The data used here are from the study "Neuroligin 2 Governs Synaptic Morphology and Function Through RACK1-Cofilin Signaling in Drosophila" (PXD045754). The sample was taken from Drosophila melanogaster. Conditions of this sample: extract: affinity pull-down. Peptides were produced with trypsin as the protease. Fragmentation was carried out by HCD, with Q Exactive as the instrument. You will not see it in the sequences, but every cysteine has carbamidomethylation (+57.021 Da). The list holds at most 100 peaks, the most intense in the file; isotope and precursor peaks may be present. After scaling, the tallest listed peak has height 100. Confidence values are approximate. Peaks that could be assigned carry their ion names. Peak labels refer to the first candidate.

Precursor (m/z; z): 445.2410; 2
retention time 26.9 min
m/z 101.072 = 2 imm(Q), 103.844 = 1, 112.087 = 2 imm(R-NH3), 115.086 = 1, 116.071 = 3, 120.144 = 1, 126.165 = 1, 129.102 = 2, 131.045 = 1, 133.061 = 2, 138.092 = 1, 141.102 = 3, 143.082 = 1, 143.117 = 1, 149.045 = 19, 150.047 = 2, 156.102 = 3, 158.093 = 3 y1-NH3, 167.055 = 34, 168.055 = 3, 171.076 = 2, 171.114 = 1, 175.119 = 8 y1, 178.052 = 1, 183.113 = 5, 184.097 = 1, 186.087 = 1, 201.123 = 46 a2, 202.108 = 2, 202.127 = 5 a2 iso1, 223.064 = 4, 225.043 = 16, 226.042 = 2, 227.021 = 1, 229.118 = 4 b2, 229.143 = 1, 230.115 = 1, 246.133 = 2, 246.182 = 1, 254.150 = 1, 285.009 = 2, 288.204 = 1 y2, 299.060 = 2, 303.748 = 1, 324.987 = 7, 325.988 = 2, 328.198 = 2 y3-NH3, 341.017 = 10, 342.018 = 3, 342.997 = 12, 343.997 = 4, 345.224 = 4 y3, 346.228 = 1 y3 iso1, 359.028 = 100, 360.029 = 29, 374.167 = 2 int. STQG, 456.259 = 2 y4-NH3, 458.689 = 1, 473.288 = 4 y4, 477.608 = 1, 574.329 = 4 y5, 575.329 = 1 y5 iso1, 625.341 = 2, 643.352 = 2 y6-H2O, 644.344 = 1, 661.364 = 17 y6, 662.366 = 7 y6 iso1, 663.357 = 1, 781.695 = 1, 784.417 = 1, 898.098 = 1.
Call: DLSTQGIR
Probability correct: 0.99
Formula: C36H64N12O14 | Precursor error: +1.1 ppm | Intensity explained: 28% | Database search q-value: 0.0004 | From protein: 3-hydroxyacyl-CoA dehydrogenase type-2 (scu, O18404) | Location: 179-186 | Protein's organism: Drosophila melanogaster | Neutral mass: 888.467 Da | Residues the ladder does not order: D1-L2